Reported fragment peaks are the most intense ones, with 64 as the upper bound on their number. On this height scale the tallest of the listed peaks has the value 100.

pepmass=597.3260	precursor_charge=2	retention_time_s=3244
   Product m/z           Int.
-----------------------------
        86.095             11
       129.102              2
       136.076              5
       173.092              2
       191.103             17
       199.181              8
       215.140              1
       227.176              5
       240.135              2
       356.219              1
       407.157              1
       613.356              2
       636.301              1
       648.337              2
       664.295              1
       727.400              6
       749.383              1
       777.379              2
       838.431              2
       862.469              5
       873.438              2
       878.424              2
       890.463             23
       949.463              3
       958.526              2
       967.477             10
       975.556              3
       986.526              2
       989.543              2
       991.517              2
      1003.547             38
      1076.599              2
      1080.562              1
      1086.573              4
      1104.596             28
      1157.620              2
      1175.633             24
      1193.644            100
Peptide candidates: {"LLEKENYLTA": "99%"}
Molecular formula: C54H88N12O18 | Precursor mass error: +2.9 ppm | Cleavages seen: 8 of 9 | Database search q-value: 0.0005 | Protein match: Plakophilin-2 (PKP2, Q99959) | Organism: Homo sapiens | Order not fixed by the main ion series: K4-E5
Peak labels: 1193.644 precursor; 1003.547 b8; 1104.596 b9; 890.463 b7; 191.103 y2; 86.095 immonium L/I; 967.477 y8; 199.181 a2; 727.400 b6; 862.469 a7; 227.176 b2; 136.076 immonium Y; 975.556 a8; 949.463 y8-H2O; 986.526 b8-NH3; 873.438 b7-NH3; 838.431 y7; 173.092 y2-H2O; 613.356 b5; 1076.599 a9; 407.157 internal ENY; 215.140 internal LT; 1080.562 y9; 356.219 b3

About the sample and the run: The sample was prepared from Homo sapiens. Conditions of this sample: run type: fraction series; strain: SK-N-MC expressing HLA-A*02:01; material: cells; health: Ewing sarcoma; treatment: untreated; extract: HLA class I peptides (bb7.2 immunoprecipitation); fraction: 8. No digest: the peptides were measured without adding a protease. Mass spectrometer used: Orbitrap Fusion.